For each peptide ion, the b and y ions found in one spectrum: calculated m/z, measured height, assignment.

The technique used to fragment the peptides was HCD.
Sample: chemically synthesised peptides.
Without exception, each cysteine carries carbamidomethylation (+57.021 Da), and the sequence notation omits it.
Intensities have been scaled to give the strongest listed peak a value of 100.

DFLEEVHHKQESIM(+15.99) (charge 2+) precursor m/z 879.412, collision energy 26
	796.889 / 100 b13++
	870.399 / 90 b7
	1124.552 / 27 y9
	740.347 / 26 b12++
	166.053 / 25 y1
	888.424 / 23 y7
	1025.483 / 23 y8
	821.898 / 23 y13++
	279.137 / 19 y2
	634.272 / 16 b5
	696.831 / 16 b11++
	263.103 / 15 b2
	751.365 / 15 y6
	1007.458 / 14 b8
	748.364 / 13 y12++
	376.187 / 10 b3
	733.340 / 9 b6
	627.301 / 8 y10++
	366.169 / 8 y3
	691.822 / 8 y11++
	1135.553 / 8 b9
	505.229 / 7 b4
	623.271 / 7 y5
	1392.654 / 5 b11
	562.779 / 4 y9++
	495.212 / 4 y4
	1253.594 / 3 y10
	513.245 / 2 y8++
	1263.612 / 2 b10
	1382.637 / 2 y11

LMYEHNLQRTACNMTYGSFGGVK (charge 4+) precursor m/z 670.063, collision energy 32
	816.375 / 100 b13++
	651.346 / 77 y7
	814.409 / 68 y8
	915.457 / 30 y9
	759.353 / 25 b12++
	360.224 / 15 y4
	594.325 / 15 y6
	147.113 / 14 y1
	881.895 / 14 b14++
	245.132 / 13 b2
	507.293 / 11 y5
	714.339 / 10 y19+++
	679.338 / 9 b11++
	788.340 / 7 b6
	932.419 / 7 b15++
	303.203 / 5 y3
	408.195 / 5 b3
	1029.482 / 5 b8
	621.948 / 4 b15+++
	407.708 / 4 y8++
	674.297 / 4 b5
	811.707 / 3 y21+++
	643.819 / 3 b10++
	901.424 / 3 b7
	246.181 / 3 y2
	593.295 / 3 b9++
	855.388 / 3 y22+++
	695.310 / 3 b17+++
	506.571 / 2 b12+++
	537.238 / 2 b4
	544.585 / 2 b13+++
	515.245 / 2 b8++
	254.150 / 1 y5++
	588.266 / 1 b14+++

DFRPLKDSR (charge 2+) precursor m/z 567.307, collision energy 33
	262.151 / 100 y2
	509.793 / 91 y8++
	872.462 / 50 b7
	757.436 / 20 b6
	715.410 / 14 y6
	419.204 / 8 b3
	175.119 / 5 y1
	436.259 / 2 y7++
	358.208 / 1 y6++
	263.103 / 1 b2
	377.178 / 1 y3
	959.495 / 1 b8
	505.273 / 1 y4
	629.341 / 1 b5
	480.251 / 1 b8++

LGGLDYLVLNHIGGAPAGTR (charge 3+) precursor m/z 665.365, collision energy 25
	827.439 / 100 y16++
	941.003 / 83 y19++
	769.926 / 47 y15++
	688.394 / 44 y14++
	912.492 / 42 y18++
	631.852 / 36 y13++
	686.358 / 33 y8
	582.318 / 24 y12++
	228.134 / 20 b3
	456.245 / 16 b5
	883.981 / 12 y17++
	799.442 / 12 y9
	171.113 / 10 b2
	598.327 / 9 b11++
	525.776 / 8 y11++
	341.218 / 7 b4
	501.278 / 6 y5
	619.309 / 6 b6
	629.337 / 4 y7
	831.454 / 3 b17++
	831.461 / 3 b8
	1050.544 / 3 y11
	251.143 / 3 y5++
	468.754 / 2 y10++

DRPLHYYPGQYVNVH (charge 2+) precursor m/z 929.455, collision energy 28
	156.077 / 100 y1
	802.386 / 90 b13++
	851.920 / 70 b14++
	945.458 / 57 b7
	871.942 / 36 y14++
	913.453 / 34 y8
	369.188 / 33 y3
	695.831 / 30 b11++
	745.365 / 29 y12++
	255.145 / 27 y2
	1702.834 / 24 b14
	782.394 / 19 b6
	1489.722 / 19 y12
	614.299 / 18 b10++
	619.331 / 14 b5
	272.135 / 13 b2
	1603.765 / 13 b13
	1076.516 / 10 y9
	1227.591 / 10 b10
	468.257 / 10 y4
	631.320 / 10 y5
	793.891 / 7 y13++
	1586.775 / 7 y13
	1390.654 / 7 b11
	482.272 / 7 b4
	1239.579 / 4 y10
	1099.532 / 3 b9
	759.378 / 3 y6
	816.400 / 2 y7
	1376.638 / 2 y11
	1042.510 / 2 b8

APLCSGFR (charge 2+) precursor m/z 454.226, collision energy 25
	418.708 / 100 y7++
	626.271 / 30 y5
	739.356 / 27 y6
	169.097 / 16 b2
	466.241 / 14 y4
	282.181 / 6 b3
	370.181 / 5 y6++
	836.408 / 4 y7
	442.212 / 4 b4
	175.119 / 3 y1
	379.209 / 2 y3
	313.639 / 1 y5++
	529.244 / 1 b5

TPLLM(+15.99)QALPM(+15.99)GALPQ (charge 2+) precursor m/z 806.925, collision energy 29
	244.129 / 100 y2
	884.491 / 26 b8
	147.076 / 9 y1
	1369.722 / 9 b13
	771.407 / 8 b7
	357.213 / 6 y3
	1256.638 / 5 b12
	729.360 / 4 y7
	700.370 / 2 b6
	572.311 / 1 b5
	1128.579 / 1 b10
	1185.601 / 1 b11
	425.276 / 1 b4
	312.192 / 1 b3
	199.108 / 1 b2
	842.444 / 1 y8
	981.544 / 1 b9
	485.272 / 1 y5

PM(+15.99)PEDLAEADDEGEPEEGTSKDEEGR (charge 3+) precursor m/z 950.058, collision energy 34
	1333.587 / 100 y12
	245.095 / 96 b2
	667.297 / 66 y12++
	490.226 / 47 y4
	978.449 / 42 y9
	181.095 / 37 y3++
	232.140 / 25 y2
	605.253 / 24 y5
	820.380 / 24 y7
	1107.491 / 22 y10
	586.218 / 17 b5
	1302.539 / 14 y24++
	554.249 / 14 y10++
	361.183 / 14 y3
	733.348 / 13 y6
	1519.651 / 13 y14
	770.339 / 12 b7
	921.427 / 12 y8
	699.302 / 11 b6
	1236.534 / 11 y11
	1075.436 / 10 y20++
	882.364 / 9 y16++
	899.382 / 9 b8
	824.850 / 8 y15++
	175.119 / 7 y1
	471.191 / 7 b4
	760.329 / 7 y14++
	489.728 / 6 y9++
	618.771 / 6 y11++
	1131.978 / 6 y21++
	970.419 / 6 b9
	1039.917 / 6 y19++
	1200.473 / 5 b11
	1085.446 / 4 b10

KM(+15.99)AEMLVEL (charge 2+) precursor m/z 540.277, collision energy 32
	720.342 / 100 b6
	819.410 / 56 b7
	132.102 / 42 y1
	607.258 / 39 b5
	948.453 / 19 b8
	261.145 / 15 y2
	476.217 / 14 b4